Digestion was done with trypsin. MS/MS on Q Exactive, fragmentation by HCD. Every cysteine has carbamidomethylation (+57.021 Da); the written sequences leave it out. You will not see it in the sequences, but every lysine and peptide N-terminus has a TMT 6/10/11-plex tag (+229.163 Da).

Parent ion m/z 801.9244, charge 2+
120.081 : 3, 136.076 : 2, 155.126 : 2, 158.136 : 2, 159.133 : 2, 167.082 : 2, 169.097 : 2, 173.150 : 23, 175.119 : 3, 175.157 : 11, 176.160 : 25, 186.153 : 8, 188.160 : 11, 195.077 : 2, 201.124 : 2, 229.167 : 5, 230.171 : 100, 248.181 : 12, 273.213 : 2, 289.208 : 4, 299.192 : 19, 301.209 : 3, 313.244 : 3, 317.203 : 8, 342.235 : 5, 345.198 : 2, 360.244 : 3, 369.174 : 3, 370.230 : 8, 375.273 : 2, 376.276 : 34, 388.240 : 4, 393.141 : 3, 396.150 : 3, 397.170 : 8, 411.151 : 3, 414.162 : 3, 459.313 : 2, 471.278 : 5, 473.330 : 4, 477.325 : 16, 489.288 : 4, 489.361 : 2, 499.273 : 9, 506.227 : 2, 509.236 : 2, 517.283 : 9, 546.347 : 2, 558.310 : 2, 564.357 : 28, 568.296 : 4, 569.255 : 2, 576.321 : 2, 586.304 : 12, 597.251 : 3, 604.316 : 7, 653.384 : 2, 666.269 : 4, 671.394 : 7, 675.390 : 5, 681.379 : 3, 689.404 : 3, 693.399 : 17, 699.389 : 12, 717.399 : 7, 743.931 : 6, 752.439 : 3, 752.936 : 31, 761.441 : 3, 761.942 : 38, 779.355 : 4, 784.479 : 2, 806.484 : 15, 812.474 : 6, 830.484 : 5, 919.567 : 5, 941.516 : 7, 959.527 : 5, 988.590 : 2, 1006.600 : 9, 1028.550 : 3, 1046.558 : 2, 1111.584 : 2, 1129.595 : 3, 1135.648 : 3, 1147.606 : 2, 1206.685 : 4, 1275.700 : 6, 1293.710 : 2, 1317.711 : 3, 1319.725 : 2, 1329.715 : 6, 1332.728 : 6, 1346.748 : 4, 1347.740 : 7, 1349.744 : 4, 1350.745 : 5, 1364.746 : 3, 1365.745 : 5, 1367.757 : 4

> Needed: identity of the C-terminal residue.
Lysine [K].

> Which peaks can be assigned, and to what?
mz,ion
230.171,tag ion
376.276,y1
752.936,prec-H3PO4^2
564.357,y3
693.399,y4
477.325,y2
806.484,y5
699.389,b5-H3PO4
586.304,b4-H3PO4
1006.600,y7
499.273,b3-H3PO4
370.230,b2-H3PO4
397.170,b1
941.516,b7-H3PO4
812.474,b6-H3PO4
675.390,y4-H2O
919.567,y6
666.269,b4-H2O
779.355,b5-H2O
1206.685,y9
1135.648,y8
1028.550,b8-H3PO4
597.251,b3
1129.595,b9-H3PO4
369.174,a1
988.590,y7-H2O
546.347,y3-H2O
569.255,a3
459.313,y2-H2O

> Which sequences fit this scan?
S(ph)AESLLESTK
Reliability: 99%

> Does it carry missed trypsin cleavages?
No missed sites.

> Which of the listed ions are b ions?
b1 and b3.